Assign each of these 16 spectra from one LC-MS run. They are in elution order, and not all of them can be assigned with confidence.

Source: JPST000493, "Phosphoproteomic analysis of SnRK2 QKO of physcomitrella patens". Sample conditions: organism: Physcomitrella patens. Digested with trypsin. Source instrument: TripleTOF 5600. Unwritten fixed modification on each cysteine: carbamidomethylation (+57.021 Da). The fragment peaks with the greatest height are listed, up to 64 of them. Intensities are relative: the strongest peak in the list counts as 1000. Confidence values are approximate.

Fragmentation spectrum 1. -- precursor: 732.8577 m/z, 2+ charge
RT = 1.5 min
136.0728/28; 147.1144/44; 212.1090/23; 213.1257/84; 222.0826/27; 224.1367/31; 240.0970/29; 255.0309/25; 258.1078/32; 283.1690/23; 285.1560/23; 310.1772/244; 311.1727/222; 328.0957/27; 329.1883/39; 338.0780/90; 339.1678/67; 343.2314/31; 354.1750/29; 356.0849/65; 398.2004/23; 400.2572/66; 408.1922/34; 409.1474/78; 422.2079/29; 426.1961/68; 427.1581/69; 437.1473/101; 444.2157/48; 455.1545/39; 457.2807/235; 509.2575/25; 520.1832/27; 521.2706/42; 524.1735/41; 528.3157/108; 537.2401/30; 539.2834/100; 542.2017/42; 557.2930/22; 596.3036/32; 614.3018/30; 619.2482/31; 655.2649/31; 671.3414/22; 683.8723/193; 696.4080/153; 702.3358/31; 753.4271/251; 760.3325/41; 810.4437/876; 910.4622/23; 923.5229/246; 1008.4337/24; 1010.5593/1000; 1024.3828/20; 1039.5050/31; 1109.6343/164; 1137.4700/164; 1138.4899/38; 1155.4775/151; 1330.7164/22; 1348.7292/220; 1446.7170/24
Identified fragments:
147.11 y1+
258.11 b3-H3PO4+
311.17 int GGPV
328.10 a3+
338.08 b3-H2O+
343.23 y3+
354.18 int PAAGG
356.08 b3+
400.26 y4+
427.16 a4+
437.15 b4-H2O+
444.22 b5-H3PO4+
455.15 b4+
457.28 y5+
524.17 b5-H2O+
528.32 y6+
557.29 b6-H3PO4+
655.26 b6+
671.34 b8-H3PO4+
683.87 precursor-H3PO4++
696.41 y8+
753.43 y9+
810.44 y10+
910.46 b11-H3PO4+
923.52 y11+
1008.43 b11+
1010.56 y12+
1109.63 y13+
Ranked matches: {"S(ph)STVSLGGPAAGGPVK": "likely", "SS(ph)TVSLGGPAAGGPVK": "unlikely"}

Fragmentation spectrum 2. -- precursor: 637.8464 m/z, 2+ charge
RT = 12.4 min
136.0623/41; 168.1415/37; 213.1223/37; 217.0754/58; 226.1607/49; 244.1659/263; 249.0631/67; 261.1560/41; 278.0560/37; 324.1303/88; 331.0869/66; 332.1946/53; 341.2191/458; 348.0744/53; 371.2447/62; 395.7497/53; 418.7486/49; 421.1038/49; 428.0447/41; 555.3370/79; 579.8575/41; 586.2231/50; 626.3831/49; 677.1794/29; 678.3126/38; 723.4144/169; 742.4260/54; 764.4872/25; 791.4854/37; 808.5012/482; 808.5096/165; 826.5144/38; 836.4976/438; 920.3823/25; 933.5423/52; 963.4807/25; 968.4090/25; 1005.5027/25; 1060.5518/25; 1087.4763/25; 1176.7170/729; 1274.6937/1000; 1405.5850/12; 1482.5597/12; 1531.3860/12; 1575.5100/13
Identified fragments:
244.17 y2+
341.22 y3+
371.24 b3+
418.75 b8-H3PO4++
723.41 b7-H3PO4+
836.50 b8-H3PO4+
933.54 b9-H3PO4+
1005.50 y9+
1274.69 precursor+
Ranked matches: {"RLTPSVS(ph)LPPK": "possible", "RLTPS(ph)VSLPPK": "possible"}

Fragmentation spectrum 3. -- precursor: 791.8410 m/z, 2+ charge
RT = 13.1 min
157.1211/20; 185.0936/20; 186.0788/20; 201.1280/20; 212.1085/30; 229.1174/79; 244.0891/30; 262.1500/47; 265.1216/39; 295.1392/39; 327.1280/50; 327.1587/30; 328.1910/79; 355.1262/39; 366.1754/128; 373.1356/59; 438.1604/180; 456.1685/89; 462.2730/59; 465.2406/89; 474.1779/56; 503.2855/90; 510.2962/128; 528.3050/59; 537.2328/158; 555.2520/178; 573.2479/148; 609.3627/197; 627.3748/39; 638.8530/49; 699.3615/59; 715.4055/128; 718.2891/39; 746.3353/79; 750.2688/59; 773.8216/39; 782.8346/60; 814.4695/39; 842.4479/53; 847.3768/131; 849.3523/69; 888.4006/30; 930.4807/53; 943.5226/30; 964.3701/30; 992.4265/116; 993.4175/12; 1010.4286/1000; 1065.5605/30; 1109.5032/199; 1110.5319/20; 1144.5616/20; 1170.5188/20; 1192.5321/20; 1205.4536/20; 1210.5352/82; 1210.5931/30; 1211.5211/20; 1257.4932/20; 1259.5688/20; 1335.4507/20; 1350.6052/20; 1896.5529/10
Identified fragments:
244.09 int DQ
262.15 y2+
355.13 b3-H2O+
373.14 b3+
456.17 b4-H2O+
474.18 b4+
503.29 y4+
555.25 y8++
573.25 b5+
718.29 b6-H2O+
746.34 y5+
782.83 precursor-H2O++
847.38 y6+
992.43 y7-H2O+
993.42 y7-NH3+
1010.43 y7+
1109.50 y8+
1192.53 y9-H2O+
1210.54 y9+
Ranked matches: {"EDQTVYTY(ph)IQSR": "probable"}
Bonds covered: 7 of 11

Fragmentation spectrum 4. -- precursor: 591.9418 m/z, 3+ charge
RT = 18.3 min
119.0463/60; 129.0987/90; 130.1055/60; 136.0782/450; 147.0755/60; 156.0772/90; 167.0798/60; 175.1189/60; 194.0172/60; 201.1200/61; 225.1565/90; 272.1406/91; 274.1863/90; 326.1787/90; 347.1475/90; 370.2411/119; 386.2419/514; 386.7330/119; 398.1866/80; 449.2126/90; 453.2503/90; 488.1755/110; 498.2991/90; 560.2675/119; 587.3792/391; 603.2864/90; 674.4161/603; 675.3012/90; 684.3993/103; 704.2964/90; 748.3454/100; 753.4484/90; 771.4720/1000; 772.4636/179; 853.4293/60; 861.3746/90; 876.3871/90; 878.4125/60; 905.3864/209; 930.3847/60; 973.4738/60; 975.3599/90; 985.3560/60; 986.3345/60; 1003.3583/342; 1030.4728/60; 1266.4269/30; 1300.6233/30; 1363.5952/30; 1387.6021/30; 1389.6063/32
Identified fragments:
136.08 imm. Y
175.12 y1+
274.19 y2+
370.24 y3-NH3+
386.24 y7++
587.38 y5+
674.42 y6+
753.45 y7-H2O+
771.47 y7+
905.39 b9-H3PO4+
975.36 a9+
985.36 b9-H2O+
986.33 b9-NH3+
1003.36 b9+
Ranked matches: {"GGYGRDS(ph)TEPSSLLVR": "possible", "GGYGRDST(ph)EPSSLLVR": "unlikely"}

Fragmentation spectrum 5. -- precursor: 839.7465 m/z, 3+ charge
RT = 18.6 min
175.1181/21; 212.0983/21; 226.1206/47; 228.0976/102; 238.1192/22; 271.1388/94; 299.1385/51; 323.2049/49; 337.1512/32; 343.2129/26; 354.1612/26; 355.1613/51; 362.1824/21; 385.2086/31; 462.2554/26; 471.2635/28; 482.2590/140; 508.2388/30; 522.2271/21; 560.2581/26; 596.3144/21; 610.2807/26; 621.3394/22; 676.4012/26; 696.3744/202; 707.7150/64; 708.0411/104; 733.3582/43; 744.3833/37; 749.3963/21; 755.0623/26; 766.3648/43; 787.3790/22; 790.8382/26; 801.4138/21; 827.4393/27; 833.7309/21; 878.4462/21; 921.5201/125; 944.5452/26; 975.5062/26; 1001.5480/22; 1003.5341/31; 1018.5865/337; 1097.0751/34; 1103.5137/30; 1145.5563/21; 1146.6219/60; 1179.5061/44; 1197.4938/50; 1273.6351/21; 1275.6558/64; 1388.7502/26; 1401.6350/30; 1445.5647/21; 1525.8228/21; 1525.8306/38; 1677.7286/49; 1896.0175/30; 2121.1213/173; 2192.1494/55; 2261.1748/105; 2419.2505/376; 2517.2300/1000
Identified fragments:
175.12 y1+
228.10 b3-H3PO4+
299.14 b4-H3PO4+
323.20 int PPK
337.15 int PQE-H2O
343.21 y3+
355.16 int PQE
471.26 y4+
696.37 y6+
733.36 int PQELQH
766.36 b8-H3PO4+
827.44 y14++
833.73 precursor-H2O+++
921.52 y8+
1001.55 y9-NH3+
1003.53 y17-H2O++
1018.59 y9+
1146.62 y10+
1273.64 b12-H3PO4+
1275.66 y11+
1388.75 y12+
1525.82 y13+
1896.02 y16+
2121.12 y18+
2192.15 y19+
2261.17 y20-H2O+
Ranked matches: {"S(ph)ASAPQELQHLEQPPKPQQPAR": "possible", "SAS(ph)APQELQHLEQPPKPQQPAR": "possible"}

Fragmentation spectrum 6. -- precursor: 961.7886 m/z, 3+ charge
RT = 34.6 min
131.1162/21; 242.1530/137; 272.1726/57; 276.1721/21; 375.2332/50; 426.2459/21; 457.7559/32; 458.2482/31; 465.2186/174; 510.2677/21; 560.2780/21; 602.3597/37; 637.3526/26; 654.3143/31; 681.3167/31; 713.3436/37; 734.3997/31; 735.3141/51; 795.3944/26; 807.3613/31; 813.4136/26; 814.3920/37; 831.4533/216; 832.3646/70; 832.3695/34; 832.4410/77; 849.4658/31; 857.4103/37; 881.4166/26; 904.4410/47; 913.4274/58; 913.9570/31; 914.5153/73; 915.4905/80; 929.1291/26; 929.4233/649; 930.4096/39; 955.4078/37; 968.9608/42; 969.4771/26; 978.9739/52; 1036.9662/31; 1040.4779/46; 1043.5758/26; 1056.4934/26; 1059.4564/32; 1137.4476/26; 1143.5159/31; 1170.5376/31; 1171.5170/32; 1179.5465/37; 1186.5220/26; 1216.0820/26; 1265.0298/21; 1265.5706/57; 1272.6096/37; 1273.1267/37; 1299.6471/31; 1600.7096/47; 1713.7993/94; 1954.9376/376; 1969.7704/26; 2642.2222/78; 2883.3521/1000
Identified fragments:
242.15 b2+
272.17 y2+
465.22 y8++
637.35 y6-H3PO4+
713.34 b7+
734.40 y7-H3PO4+
735.31 y6+
795.39 b8-NH3+
831.45 y8-H3PO4+
832.37 y7+
904.44 b18-H2O++
929.13 precursor-H3PO4+++
929.42 y8+
968.96 b19-H2O++
969.48 b19-NH3++
1056.49 b11-NH3+
1170.54 y22-NH3++
1216.08 y24-H3PO4++
1272.61 y25-H3PO4++
1954.94 b19+
2642.22 y25+
2883.35 precursor+
Ranked matches: {"LQLGDEGVSSSVHSQTSLEPPPAQS(ph)PR": "probable"}
Bonds covered: 6 of 26

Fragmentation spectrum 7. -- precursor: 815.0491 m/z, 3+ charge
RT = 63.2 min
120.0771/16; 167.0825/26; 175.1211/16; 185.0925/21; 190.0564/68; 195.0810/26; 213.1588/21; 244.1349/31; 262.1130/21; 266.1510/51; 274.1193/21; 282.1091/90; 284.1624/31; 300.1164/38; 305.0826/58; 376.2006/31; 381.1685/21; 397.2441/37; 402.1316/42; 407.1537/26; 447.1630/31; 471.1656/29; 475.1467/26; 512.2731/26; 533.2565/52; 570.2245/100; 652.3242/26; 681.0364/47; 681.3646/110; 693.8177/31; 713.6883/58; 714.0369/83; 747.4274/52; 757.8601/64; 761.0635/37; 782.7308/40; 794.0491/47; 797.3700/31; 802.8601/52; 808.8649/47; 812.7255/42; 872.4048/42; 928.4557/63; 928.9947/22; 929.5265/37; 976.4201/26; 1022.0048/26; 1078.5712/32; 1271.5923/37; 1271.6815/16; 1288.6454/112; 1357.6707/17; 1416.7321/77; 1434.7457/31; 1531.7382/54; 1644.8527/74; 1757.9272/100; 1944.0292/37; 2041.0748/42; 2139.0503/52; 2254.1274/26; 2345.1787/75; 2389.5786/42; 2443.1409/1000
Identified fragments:
175.12 y1+
190.06 b1+
266.15 int PSV-H2O
284.16 int PSV
305.08 b2+
402.13 b3+
471.17 b4-H2O+
570.22 b5-H2O+
693.82 y11++
757.86 y12++
928.46 b16++
928.99 y16-H3PO4++
1078.57 y19-H3PO4++
1288.65 y11-H3PO4+
1416.73 y12-H3PO4+
1531.74 y13-H3PO4+
1644.85 y14-H3PO4+
1757.93 y15-H3PO4+
1944.03 y17-H3PO4+
2041.07 y18-H3PO4+
2139.05 y18+
2254.13 y19+
2443.14 precursor+
Ranked matches: {"(ac)-M(ox)DPSVLLDKPNSTRENVFS(ph)R": "possible", "(ac)-M(ox)DPSVLLDKPNS(ph)TRENVFSR": "unlikely", "(ac)-M(ox)DPSVLLDKPNST(ph)RENVFSR": "unlikely"}

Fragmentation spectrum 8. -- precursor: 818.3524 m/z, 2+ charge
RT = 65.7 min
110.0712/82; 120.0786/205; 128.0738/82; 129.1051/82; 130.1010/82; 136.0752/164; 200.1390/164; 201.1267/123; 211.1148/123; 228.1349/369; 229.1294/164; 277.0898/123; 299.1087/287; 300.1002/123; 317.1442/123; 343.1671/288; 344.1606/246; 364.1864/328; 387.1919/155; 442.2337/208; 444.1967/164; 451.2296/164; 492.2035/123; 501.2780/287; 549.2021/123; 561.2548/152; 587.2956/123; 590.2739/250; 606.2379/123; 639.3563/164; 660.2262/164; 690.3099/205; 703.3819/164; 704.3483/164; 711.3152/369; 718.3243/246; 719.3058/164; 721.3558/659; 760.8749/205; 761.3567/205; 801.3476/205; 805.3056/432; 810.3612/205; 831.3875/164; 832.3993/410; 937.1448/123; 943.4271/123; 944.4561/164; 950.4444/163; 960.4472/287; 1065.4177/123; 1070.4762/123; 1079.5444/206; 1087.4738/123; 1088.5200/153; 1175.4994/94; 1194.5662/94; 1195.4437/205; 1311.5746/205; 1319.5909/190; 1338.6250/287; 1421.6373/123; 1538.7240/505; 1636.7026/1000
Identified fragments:
136.08 imm. Y
200.14 a2+
201.13 y2-H3PO4+
228.13 b2+
343.17 b3+
364.19 y3-H3PO4+
442.23 b4+
549.20 y4+
660.23 y5-NH3+
805.31 y6+
831.39 b7+
1065.42 y8+
1070.48 b9-NH3+
1319.59 b11-H2O+
Ranked matches: {"NLDVEM(ox)IQQSYT(ph)V": "likely", "NLDVEM(ox)IQQS(ph)YTV": "unlikely"}

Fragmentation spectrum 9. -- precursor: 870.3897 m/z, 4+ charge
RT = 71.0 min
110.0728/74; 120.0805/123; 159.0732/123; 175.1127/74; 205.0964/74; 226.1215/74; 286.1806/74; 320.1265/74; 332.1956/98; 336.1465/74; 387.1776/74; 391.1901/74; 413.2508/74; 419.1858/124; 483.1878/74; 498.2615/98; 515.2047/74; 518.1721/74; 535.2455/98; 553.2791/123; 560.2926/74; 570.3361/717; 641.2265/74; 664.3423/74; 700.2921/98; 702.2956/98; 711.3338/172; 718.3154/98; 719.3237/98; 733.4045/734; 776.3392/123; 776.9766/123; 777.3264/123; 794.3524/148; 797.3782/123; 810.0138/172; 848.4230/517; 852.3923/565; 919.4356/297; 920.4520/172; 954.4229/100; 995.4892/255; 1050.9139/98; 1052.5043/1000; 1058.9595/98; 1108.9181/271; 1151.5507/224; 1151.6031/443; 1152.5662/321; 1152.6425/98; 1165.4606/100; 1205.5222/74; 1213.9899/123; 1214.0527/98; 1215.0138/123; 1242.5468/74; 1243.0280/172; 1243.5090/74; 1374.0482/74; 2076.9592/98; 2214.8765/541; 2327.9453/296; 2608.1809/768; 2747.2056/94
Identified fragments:
110.07 imm. H
120.08 imm. F
205.10 int GF
320.13 int GFD
483.19 int GFDY
570.34 y5+
711.33 b7+
733.40 y6+
848.42 y7+
995.49 y8+
1052.50 y9+
1058.96 b20-H3PO4++
1151.60 y10+
1205.52 b22-NH3++
1213.99 b22++
1242.55 b23++
2076.96 y18-NH3+
2214.88 b20+
2327.95 b21+
Ranked matches: {"SASSQIHPPDS(ph)PTHSEVDM(ox)DIVGFDYPQVAR": "likely", "SASSQIHPPDSPTHS(ph)EVDM(ox)DIVGFDYPQVAR": "unlikely"}

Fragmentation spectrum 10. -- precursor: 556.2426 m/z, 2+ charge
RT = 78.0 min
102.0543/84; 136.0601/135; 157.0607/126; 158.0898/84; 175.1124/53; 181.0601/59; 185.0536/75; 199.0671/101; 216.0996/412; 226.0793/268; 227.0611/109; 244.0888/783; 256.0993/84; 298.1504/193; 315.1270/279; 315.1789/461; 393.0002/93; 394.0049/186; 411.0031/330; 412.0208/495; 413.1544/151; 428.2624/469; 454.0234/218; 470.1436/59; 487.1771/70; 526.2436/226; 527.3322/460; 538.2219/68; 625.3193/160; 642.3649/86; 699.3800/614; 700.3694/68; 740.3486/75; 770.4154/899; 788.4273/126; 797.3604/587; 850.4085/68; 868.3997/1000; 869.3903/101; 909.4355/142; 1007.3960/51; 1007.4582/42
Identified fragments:
102.05 imm. E
158.09 y1-NH3+
216.10 a2+
226.08 b2-H2O+
244.09 b2+
315.13 b3+
315.18 y3-H3PO4+
413.15 y3+
428.26 y4-H3PO4+
470.14 b5-NH3+
487.18 b5+
526.24 y4+
527.33 y5-H3PO4+
625.32 y5+
642.36 y6-H3PO4+
699.38 y7-H3PO4+
740.35 y6+
770.42 y8-H3PO4+
797.36 y7+
868.40 y8+
Ranked matches: {"NEAGDVIGT(ph)R": "confident"}
Bonds covered: 6 of 9

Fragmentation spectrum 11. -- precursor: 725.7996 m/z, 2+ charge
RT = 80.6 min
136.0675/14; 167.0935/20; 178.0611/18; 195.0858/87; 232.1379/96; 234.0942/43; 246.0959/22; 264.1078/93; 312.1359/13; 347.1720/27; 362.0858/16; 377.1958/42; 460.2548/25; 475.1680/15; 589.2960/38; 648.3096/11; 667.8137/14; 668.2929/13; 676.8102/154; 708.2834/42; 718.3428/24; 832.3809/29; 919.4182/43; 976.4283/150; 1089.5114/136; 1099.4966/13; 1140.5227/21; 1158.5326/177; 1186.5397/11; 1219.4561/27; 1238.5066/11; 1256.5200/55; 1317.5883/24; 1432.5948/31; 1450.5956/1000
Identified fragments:
167.09 a2+
195.09 b2+
232.14 y2+
264.11 b3-H3PO4+
347.17 y3+
362.09 b3+
377.20 b4-H3PO4+
460.25 y4+
475.17 b4+
589.30 y5+
648.31 y12-H3PO4++
676.81 precursor-H3PO4++
718.34 y6+
832.38 y7+
919.42 y8+
976.43 y9+
1089.51 y10+
1158.53 y11-H3PO4+
1219.46 b11+
1238.51 y11-H2O+
1256.52 y11+
1450.60 precursor+
Ranked matches: {"GHS(ph)LGSNEELDGR": "confident"}
Bonds covered: 10 of 12

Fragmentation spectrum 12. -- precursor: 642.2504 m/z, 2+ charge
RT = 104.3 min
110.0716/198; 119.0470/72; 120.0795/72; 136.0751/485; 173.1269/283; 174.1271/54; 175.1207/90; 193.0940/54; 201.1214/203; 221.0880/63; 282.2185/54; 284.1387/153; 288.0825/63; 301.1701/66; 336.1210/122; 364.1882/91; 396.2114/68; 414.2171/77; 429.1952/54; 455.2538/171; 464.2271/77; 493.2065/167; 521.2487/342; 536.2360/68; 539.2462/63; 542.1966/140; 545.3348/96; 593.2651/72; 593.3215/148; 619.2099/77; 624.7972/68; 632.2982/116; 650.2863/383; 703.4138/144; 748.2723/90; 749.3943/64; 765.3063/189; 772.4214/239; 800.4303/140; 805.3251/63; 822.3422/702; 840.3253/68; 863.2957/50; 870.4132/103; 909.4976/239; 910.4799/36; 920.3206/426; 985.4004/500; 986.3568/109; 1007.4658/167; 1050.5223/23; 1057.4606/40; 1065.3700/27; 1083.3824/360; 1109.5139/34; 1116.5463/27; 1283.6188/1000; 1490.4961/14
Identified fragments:
136.08 imm. Y
173.13 a2+
175.12 y1+
201.12 b2+
336.12 int YGD
364.19 b3+
464.23 y4-H3PO4+
493.21 y9-H3PO4++
521.25 y5-H3PO4+
536.24 b5+
542.20 y9++
593.27 precursor-H3PO4++
650.29 y6-H3PO4+
748.27 y6+
822.34 y8-H3PO4+
863.30 y7+
920.32 y8+
985.40 y9-H3PO4+
1065.37 y9-H2O+
1083.38 y9+
Ranked matches: {"SLYGDEGYGS(ph)R": "confident"}
Bonds covered: 5 of 10

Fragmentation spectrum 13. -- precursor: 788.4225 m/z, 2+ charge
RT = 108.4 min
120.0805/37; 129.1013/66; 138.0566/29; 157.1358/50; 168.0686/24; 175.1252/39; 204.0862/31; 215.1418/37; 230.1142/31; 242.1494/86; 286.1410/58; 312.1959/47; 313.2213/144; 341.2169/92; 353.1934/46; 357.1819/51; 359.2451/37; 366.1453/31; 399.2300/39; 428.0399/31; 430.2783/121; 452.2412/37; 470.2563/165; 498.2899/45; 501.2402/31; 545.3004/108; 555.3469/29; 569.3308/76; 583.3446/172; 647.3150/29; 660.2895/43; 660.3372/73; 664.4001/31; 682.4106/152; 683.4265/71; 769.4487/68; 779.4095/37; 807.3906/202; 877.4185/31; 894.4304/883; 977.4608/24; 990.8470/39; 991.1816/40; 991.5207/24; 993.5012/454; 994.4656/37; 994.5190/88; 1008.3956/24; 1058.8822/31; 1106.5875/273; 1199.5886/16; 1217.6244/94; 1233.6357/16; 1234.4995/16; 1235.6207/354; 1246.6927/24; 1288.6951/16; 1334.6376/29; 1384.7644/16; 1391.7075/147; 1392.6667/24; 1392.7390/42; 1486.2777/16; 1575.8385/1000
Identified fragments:
120.08 imm. F
157.14 a2+
242.15 b3+
286.14 int GVE
313.22 a4+
341.22 b4+
359.25 y3+
430.28 y4+
470.26 b5+
545.30 y5+
555.35 a6+
583.34 b6+
660.34 y6+
664.40 b7-H2O+
682.41 b7+
769.45 b8+
779.41 precursor-H2O++
807.39 y7+
877.42 y8-NH3+
894.43 y8+
993.50 y9+
1106.59 y10+
1199.59 b12-H2O+
1217.62 b12+
1235.62 y11+
1391.71 y13+
1575.84 precursor+
Ranked matches: {"AIGVELVSFDDALAR": "confident"}
Bonds covered: 11 of 14

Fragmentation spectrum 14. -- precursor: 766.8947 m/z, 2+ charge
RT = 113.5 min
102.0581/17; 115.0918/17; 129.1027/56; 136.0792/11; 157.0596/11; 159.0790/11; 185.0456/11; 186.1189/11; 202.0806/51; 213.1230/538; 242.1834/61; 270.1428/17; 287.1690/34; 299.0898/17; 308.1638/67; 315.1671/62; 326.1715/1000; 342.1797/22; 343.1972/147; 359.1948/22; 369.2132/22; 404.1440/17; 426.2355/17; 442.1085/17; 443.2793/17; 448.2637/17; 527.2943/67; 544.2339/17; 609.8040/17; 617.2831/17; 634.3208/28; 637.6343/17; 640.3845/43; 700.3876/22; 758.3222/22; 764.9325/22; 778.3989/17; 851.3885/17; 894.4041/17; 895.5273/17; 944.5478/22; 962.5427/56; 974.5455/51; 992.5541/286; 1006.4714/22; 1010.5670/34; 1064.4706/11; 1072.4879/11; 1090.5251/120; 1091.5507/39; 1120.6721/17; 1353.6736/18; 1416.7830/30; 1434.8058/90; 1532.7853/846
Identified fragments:
202.08 b2+
287.17 a3+
315.17 b3+
342.18 y3-NH3+
426.24 b4-NH3+
527.29 y5+
609.80 y11++
640.38 y6+
894.40 y8+
992.55 y10-H3PO4+
1090.53 y10+
1532.79 precursor+
Ranked matches: {"SNLKPVSS(ph)LPAPSR": "possible", "SNLKPVS(ph)SLPAPSR": "unlikely"}

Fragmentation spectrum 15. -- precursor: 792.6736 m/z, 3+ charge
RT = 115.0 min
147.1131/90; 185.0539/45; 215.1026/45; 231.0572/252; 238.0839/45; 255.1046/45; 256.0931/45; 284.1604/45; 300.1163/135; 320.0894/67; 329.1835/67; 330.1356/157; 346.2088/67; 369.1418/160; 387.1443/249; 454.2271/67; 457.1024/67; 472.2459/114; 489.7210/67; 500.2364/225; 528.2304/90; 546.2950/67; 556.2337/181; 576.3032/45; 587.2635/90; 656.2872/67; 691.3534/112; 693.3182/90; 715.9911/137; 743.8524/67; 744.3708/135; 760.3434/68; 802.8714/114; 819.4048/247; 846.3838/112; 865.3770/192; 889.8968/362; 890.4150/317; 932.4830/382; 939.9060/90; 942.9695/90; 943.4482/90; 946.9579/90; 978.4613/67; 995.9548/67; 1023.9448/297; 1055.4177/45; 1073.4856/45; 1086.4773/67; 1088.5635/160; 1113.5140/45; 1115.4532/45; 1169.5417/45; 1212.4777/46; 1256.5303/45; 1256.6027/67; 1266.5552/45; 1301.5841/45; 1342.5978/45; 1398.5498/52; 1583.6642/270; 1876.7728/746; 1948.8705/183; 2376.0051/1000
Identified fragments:
147.11 y1+
215.10 int DV
231.06 b2+
320.09 int GDM(ox)
329.18 y3-NH3+
330.14 b3+
346.21 y3+
369.14 b4-H2O+
387.14 b4+
500.24 b5+
546.30 y5+
587.26 b6+
656.29 b7-H2O+
693.32 y6+
715.99 y21+++
802.87 y16-H3PO4++
846.38 y17-H3PO4++
865.38 y8+
889.90 y18-H3PO4++
978.46 y9+
1023.94 y20++
1073.49 y21++
1115.45 b22++
1212.48 b12+
1398.55 b14+
1876.77 y18+
1948.87 y20-H3PO4+
2376.01 precursor+
Ranked matches: {"DDVGISSGS(ph)GTRGELGDM(ox)AEQAK": "likely", "DDVGISSGSGT(ph)RGELGDM(ox)AEQAK": "unlikely"}

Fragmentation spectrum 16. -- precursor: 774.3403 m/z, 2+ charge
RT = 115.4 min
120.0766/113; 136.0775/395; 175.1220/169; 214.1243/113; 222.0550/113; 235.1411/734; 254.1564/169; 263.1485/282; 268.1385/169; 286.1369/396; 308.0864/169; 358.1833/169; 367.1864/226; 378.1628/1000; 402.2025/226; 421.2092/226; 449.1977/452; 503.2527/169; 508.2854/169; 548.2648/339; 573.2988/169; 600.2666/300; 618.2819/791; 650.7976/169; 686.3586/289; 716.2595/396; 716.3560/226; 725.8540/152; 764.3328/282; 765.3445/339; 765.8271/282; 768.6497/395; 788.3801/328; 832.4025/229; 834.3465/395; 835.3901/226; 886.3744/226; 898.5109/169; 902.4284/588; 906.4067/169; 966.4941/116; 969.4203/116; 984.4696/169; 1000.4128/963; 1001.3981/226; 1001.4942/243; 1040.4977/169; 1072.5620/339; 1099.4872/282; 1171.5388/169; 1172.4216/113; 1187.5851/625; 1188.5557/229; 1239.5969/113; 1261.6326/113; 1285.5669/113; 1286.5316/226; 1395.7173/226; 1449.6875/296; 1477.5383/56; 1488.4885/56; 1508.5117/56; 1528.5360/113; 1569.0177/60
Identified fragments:
136.08 imm. Y
175.12 y1+
235.14 a2+
378.16 b3+
402.20 y4-H3PO4+
421.21 a4+
449.20 b4+
548.26 b5+
618.28 y6-H3PO4+
716.26 y6+
765.34 precursor-H2O++
765.83 precursor-NH3++
788.38 y8-H3PO4+
886.37 y8+
902.43 b9-NH3+
1000.41 y9+
1001.49 y10-H3PO4+
1099.49 y10+
1187.59 y12-H3PO4+
1188.56 b12-H2O+
1285.57 y12+
Ranked matches: {"YVDAVNGISETGS(ph)R": "likely", "YVDAVNGISET(ph)GSR": "unlikely"}